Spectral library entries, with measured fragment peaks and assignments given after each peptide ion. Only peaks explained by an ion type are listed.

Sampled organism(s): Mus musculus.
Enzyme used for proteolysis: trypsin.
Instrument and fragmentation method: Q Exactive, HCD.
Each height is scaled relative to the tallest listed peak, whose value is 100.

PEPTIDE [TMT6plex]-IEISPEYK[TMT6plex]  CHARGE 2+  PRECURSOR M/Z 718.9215
Mz 136.075 relInt 2 annotation immonium Y
Mz 227.102 relInt 4 annotation int(PE)
Mz 230.170 relInt 100 annotation tag ion
Mz 314.133 relInt 3 annotation int(SPE)
Mz 315.258 relInt 29 annotation a1
Mz 343.253 relInt 30 annotation b1
Mz 376.275 relInt 25 annotation y1
Mz 390.165 relInt 2 annotation int(PEY)
Mz 444.301 relInt 10 annotation a2
Mz 472.296 relInt 67 annotation b2
Mz 539.338 relInt 27 annotation y2
Mz 557.384 relInt 9 annotation a3
Mz 585.379 relInt 25 annotation b3
Mz 644.416 relInt 5 annotation a4
Mz 650.371 relInt 2 annotation y3-H2O
Mz 654.401 relInt 3 annotation b4-H2O
Mz 668.380 relInt 4 annotation y3
Mz 672.411 relInt 30 annotation b4
Mz 709.916 relInt 3 annotation prec-H2O^2+
Mz 765.432 relInt 50 annotation y4
Mz 852.464 relInt 32 annotation y5
Mz 870.509 relInt 4 annotation a6
Mz 898.505 relInt 10 annotation b6
Mz 965.548 relInt 13 annotation y6
Mz 1033.567 relInt 3 annotation a7
Mz 1061.570 relInt 4 annotation b7
Mz 1076.582 relInt 4 annotation y7-H2O
Mz 1094.589 relInt 17 annotation y7
Confidence: 99%

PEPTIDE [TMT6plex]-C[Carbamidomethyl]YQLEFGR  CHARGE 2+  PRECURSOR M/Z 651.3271
Mz 101.071 relInt 5 annotation immonium Q
Mz 102.055 relInt 5 annotation immonium E
Mz 112.087 relInt 7 annotation immonium R-NH3
Mz 120.081 relInt 22 annotation immonium F
Mz 136.075 relInt 7 annotation immonium Y
Mz 158.092 relInt 14 annotation y1-NH3
Mz 175.118 relInt 23 annotation y1
Mz 215.113 relInt 9 annotation y2-NH3
Mz 230.169 relInt 100 annotation tag ion
Mz 232.140 relInt 5 annotation y2
Mz 362.181 relInt 6 annotation y3-NH3
Mz 362.205 relInt 9 annotation a1
Mz 379.207 relInt 19 annotation y3
Mz 390.199 relInt 14 annotation b1
Mz 525.268 relInt 4 annotation a2
Mz 553.262 relInt 10 annotation b2
Mz 621.334 relInt 3 annotation y5
Mz 653.324 relInt 5 annotation a3
Mz 681.320 relInt 26 annotation b3
Mz 749.388 relInt 3 annotation y6
Mz 766.408 relInt 3 annotation a4
Mz 794.403 relInt 12 annotation b4
Mz 895.451 relInt 3 annotation a5
Mz 912.454 relInt 7 annotation y7
Mz 923.446 relInt 15 annotation b5
Confidence: 99%

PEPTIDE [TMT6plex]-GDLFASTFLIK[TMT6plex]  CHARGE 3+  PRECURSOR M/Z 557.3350
Mz 120.081 relInt 100 annotation immonium F
Mz 221.128 relInt 5 annotation int(TF-CO)
Mz 230.170 relInt 16 annotation tag ion
Mz 233.164 relInt 5 annotation int(LF-CO)
Mz 249.123 relInt 2 annotation int(TF)
Mz 261.159 relInt 2 annotation int(LF)
Mz 359.248 relInt 1 annotation y1-NH3
Mz 376.275 relInt 57 annotation y1
Mz 402.217 relInt 20 annotation b2
Mz 487.306 relInt 3 annotation a3
Mz 489.359 relInt 55 annotation y2
Mz 515.301 relInt 36 annotation b3
Mz 602.442 relInt 23 annotation y3
Mz 634.374 relInt 7 annotation a4
Mz 662.369 relInt 42 annotation b4
Mz 705.411 relInt 3 annotation a5
Mz 733.406 relInt 17 annotation b5
Mz 749.510 relInt 7 annotation y4
Mz 792.443 relInt 2 annotation a6
Mz 802.427 relInt 13 annotation b6-H2O
Mz 820.438 relInt 8 annotation b6
Mz 893.492 relInt 2 annotation a7
Mz 903.474 relInt 17 annotation b7-H2O
Mz 921.485 relInt 6 annotation b7
Mz 1040.560 relInt 1 annotation a8
Mz 1050.543 relInt 2 annotation b8-H2O
Mz 1068.557 relInt 2 annotation b8
Confidence: 99%